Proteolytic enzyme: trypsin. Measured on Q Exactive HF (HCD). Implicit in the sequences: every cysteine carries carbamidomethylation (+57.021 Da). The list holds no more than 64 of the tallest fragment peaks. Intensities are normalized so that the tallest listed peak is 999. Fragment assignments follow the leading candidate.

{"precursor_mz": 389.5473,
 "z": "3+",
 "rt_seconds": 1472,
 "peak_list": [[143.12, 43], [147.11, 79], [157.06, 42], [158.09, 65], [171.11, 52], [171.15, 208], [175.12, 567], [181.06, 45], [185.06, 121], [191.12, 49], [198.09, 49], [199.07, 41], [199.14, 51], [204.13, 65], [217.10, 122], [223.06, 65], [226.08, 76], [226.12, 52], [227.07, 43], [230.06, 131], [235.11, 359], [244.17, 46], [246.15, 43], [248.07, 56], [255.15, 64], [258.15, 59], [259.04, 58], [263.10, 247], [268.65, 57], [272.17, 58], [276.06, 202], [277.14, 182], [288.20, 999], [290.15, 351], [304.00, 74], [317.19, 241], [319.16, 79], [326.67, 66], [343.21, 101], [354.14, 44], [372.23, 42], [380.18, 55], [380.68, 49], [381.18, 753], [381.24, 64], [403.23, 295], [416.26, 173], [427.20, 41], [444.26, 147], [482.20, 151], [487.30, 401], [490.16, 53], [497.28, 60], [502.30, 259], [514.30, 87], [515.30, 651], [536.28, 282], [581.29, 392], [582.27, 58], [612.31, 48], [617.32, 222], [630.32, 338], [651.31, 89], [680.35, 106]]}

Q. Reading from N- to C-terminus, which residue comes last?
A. R, arginine.

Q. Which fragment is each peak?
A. 175.12 is y1; 246.15 is y2; 317.19 is y3; 416.26 is y4; 487.30 is y5; 354.14 is b3; 482.20 is b4; 158.09 is y1-NH3; 199.07 is b2-H2O

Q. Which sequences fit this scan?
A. SEHQVVAVAAR
Estimated probability: 99%
Likely also present: FDATAPR (2+, m/z 389.20): 263.10 is b2; 272.17 is y2; 343.21 is y3; 444.26 is y4; 515.30 is y5; 630.32 is y6